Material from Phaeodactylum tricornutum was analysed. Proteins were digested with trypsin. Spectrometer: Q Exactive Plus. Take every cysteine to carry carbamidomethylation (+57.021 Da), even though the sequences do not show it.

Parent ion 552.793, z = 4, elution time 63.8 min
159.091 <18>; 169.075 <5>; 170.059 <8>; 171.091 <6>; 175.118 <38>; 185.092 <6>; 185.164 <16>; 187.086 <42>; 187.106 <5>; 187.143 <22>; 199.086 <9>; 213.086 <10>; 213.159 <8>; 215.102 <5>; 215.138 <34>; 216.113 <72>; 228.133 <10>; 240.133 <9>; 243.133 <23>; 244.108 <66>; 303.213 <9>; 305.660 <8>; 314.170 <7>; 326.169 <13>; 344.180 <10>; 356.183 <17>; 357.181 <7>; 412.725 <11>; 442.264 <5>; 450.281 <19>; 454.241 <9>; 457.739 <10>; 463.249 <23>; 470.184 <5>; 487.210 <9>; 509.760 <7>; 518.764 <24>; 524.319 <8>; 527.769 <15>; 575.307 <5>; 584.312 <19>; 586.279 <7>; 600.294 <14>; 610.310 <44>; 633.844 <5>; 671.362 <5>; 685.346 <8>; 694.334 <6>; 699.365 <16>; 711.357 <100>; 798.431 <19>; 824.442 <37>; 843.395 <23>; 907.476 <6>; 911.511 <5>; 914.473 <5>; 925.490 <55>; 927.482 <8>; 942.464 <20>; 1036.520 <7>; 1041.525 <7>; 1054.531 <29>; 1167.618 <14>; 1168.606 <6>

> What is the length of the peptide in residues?
The peptide has 18 residues.

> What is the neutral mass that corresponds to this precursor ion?
Result 2207.143 Da; calc: (m/z − 1.00728) × 4.

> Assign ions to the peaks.
y1 +R = 175.118, y2 +K = 303.213, y3 +F = 450.281, y4 +C = 610.310, y4^2 = 305.660, y5 +T = 711.357, y5^2 = 356.183, y6 +L = 824.442, y6^2 = 412.725, y7 +T = 925.490, y7^2 = 463.249, y8 +E = 1054.531, y8^2 = 527.769, y9 +L = 1167.618, y9^2 = 584.312, y10^2 +V = 633.844, b2 +GW = 244.108, b7 = 843.395, b8 +V = 942.464, b9 +V = 1041.525, y5-NH3 = 694.334, y7-H2O = 907.476, y7-H2O^2 = 454.241, y8-H2O = 1036.520, y8-H2O^2 = 518.764, y9-H2O^2 = 575.307, a2 = 216.113, a8 = 914.473, VL-CO internal = 185.164, DV-CO internal = 187.106, TL-CO internal = 187.143, VL internal = 213.159, DV internal = 215.102, TL internal = 215.138, LN internal = 228.133, LE internal = 243.133, DVV internal = 314.170, LET-H2O internal = 326.169, LET internal = 344.180, KDVV internal = 442.264, NEKD internal = 487.210, W immonium = 159.091

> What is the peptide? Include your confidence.
GWLNEKDVVLETLTCFKR
ID confidence: 99%